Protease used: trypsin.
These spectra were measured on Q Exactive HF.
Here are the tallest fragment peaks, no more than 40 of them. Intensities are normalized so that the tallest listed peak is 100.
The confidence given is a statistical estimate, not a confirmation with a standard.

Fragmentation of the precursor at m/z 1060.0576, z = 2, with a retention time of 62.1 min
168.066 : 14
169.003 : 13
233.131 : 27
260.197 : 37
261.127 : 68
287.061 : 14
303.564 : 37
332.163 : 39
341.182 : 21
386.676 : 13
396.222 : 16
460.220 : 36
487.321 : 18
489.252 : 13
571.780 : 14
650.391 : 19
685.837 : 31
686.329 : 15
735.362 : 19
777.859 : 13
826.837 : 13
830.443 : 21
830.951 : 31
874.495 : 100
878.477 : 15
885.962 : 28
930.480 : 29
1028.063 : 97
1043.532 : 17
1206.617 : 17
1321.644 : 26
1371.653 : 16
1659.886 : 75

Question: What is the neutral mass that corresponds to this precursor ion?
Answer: 2118.101 Da, calculated as (m/z − 1.00728) × 2.

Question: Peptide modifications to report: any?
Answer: Yes. What should be reported: oxidation on M1.

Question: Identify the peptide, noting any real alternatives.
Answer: {"M(ox)LAQPLKDNDVEVYNIIK": 0.99}

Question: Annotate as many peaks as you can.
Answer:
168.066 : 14 [?]
169.003 : 13 [?]
233.131 : 27 [a2+]
260.197 : 37 [y2+]
261.127 : 68 [b2+]
287.061 : 14 [?]
303.564 : 37 [?]
332.163 : 39 [b3+]
341.182 : 21 [?]
386.676 : 13 [?]
396.222 : 16 [b4-CH4SO+]
460.220 : 36 [b4+]
487.321 : 18 [y4+]
489.252 : 13 [?]
571.780 : 14 [b10++]
650.391 : 19 [y5+]
685.837 : 31 [b12++]
686.329 : 15 [?]
735.362 : 19 [b13++]
777.859 : 13 [?]
826.837 : 13 [?]
830.443 : 21 [y14++]
830.951 : 31 [y14++ 13C]
874.495 : 100 [?]
878.477 : 15 [?]
885.962 : 28 [y15-NH3++]
930.480 : 29 [b16++]
1028.063 : 97 [prec-CH4SO++]
1043.532 : 17 [?]
1206.617 : 17 [y10+]
1321.644 : 26 [y11+]
1371.653 : 16 [?]
1659.886 : 75 [y14+]

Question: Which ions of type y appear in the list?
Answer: y2, y4, y5, y10, y11 and y14.

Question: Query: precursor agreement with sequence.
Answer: The calculated m/z equals 1060.0588; accordingly, the error equals -1.2 ppm.

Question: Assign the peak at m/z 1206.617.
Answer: The ion observed at m/z 1206.617 is y10+. It represents the last 10 residues (NDVEVYNIIK), charge 1+.